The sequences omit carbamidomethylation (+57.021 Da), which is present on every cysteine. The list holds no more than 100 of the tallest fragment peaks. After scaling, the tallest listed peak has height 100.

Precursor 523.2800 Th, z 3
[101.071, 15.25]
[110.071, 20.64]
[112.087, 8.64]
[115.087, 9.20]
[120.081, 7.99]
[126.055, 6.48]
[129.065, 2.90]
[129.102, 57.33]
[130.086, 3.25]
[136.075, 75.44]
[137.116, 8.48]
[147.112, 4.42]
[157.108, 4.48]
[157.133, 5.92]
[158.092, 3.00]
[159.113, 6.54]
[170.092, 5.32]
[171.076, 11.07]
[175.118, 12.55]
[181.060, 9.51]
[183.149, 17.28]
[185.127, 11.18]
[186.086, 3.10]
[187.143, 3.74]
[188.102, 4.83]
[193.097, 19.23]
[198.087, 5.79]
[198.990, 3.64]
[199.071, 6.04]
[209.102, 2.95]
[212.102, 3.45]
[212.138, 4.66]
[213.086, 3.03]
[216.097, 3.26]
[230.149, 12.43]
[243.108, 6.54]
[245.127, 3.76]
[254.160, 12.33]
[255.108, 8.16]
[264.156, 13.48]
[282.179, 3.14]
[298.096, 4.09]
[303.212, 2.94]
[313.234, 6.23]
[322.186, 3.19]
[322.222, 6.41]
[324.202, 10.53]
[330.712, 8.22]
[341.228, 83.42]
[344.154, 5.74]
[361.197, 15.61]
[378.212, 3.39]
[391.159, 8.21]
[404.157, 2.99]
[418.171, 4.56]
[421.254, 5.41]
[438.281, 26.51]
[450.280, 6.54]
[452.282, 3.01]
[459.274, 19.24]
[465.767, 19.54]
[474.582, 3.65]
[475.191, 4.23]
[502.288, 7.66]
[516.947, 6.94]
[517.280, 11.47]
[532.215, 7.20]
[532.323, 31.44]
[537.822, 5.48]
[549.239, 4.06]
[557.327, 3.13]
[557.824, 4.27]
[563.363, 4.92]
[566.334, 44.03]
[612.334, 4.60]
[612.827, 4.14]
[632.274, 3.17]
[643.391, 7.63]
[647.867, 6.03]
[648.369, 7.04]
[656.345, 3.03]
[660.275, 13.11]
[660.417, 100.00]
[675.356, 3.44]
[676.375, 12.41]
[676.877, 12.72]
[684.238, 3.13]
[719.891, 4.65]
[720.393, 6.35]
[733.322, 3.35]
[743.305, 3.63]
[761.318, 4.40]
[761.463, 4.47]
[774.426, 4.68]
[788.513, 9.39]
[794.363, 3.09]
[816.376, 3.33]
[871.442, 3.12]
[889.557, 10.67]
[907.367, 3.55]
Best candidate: QSGYGGQTKPIFRK selected as M+1 (probable, 90%)
Molecular formula: C70H111N21O20
Matched intensity: 49%
Observed mass: 1566.818 Da (M+1 peak)
Peak assignments:
  660.417 y5
  136.075 imm Y
  129.102 y1-H2O
  566.334 y10(2+)
  101.071 a1
  660.275 b7-H2O
  676.877 y12(2+) 13C
  676.375 y12(2+)
  517.280 p-H2O(3+) 13C
  889.557 y7
  788.513 y6
  112.087 imm R-NH3
  330.712 y5(2+)
  255.108 b3-H2O
  120.081 imm F
  643.391 y5-NH3
  532.215 b6-H2O
  648.369 y11(2+) 13C
  516.947 p-H2O(3+)
  450.280 y3
  243.108 internal GGQ
  720.393 y13(2+) 13C
  199.071 b2-NH3
  647.867 y11(2+)
  198.087 b2-H2O
  344.154 internal GGQT
  537.822 y9(2+)
  563.363 y4
  188.102 a2
  719.891 y13(2+)
  418.171 b4-H2O
  147.112 y1
  761.318 b8-H2O
  557.824 y10-NH3(2+)
  475.191 b5-H2O
  216.097 b2
  130.086 y1-NH3
  557.327 y10-H2O(2+)
  303.212 y2

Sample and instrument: The sample comes from Homo sapiens. Protein digestion was performed with trypsin. Peptides were fragmented with HCD.